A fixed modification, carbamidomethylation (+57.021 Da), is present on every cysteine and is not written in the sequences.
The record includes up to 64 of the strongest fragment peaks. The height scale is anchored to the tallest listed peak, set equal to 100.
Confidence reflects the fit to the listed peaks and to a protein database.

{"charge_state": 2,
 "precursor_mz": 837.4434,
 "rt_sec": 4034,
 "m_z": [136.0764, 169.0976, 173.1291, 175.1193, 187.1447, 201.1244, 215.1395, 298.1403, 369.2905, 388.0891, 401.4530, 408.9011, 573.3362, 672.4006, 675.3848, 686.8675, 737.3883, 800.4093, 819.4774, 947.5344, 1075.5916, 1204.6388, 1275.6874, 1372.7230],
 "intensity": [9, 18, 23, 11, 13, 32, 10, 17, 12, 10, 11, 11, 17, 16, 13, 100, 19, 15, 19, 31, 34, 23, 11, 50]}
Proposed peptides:
1. SLTPAEQQFVVDAIR, probability 99%
Mods: none | Error: -3.7 ppm | Explained intensity: 85% | Bond coverage: 10 of 14 | Observed mass: 1672.872 Da | Stretches of unproven order: S1-L2, V11-I14
Identified fragments:
175.1193	y1
573.3362	y5
672.4006	y6
819.4774	y7
947.5344	y8
1075.5916	y9
1204.6388	y10
1275.6874	y11
1372.7230	y12
686.8675	y12++
737.3883	y13++
201.1244	b2
173.1291	a2
169.0976	PA internal
187.1447	LT-CO internal
215.1395	LT internal
298.1403	PAE internal

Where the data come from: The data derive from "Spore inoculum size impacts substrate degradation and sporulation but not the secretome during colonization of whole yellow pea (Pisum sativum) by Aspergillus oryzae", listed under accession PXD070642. Species in the dataset: Lathyrus oleraceus and Aspergillus oryzae RIB40. The sample: material: aqueous extract of colonized pea; time: 7 days; medium: whole yellow pea (solid-state fermentation). Proteins were cut into peptides with trypsin. Data acquired on Orbitrap Exploris 480.